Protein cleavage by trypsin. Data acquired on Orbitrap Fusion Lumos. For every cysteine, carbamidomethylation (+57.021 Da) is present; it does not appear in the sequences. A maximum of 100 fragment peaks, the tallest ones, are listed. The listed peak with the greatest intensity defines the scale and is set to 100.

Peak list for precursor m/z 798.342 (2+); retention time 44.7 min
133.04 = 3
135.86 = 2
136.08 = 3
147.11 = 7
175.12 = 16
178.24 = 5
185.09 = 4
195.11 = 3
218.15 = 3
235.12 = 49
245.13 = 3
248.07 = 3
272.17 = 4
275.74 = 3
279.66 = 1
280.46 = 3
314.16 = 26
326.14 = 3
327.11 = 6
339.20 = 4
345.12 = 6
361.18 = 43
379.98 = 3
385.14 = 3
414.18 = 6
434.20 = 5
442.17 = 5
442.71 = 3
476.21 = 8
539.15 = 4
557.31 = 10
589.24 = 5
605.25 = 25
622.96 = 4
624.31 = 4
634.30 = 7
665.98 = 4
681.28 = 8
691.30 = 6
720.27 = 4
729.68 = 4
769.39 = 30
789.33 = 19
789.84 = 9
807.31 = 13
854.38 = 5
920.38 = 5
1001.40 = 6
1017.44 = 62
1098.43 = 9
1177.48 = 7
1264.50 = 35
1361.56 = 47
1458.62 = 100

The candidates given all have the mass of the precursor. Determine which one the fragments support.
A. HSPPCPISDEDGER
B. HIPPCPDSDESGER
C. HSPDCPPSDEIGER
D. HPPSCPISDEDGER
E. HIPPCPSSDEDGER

D. Matches (b and y ions) = 10 for A, 3 for B, 3 for C, 14 for D and 7 for E.

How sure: near certain
Identified fragments: 1458.62 = y13, 1017.44 = y9, 235.12 = b2, 1361.56 = y12, 361.18 = y3, 1264.50 = y11, 314.16 = b3-H2O, 605.25 = y5, 789.33 = parent-H2O++, 175.12 = y1, 807.31 = y7, 476.21 = y4, 681.28 = y12++, 1177.48 = y10, 327.11 = int PSC-H2O, 345.12 = int PSC, 589.24 = y10++, 442.17 = int PPSC, 720.27 = y6, 185.09 = int PS, 133.04 = immonium C(cam), 248.07 = int SC, 195.11 = int PP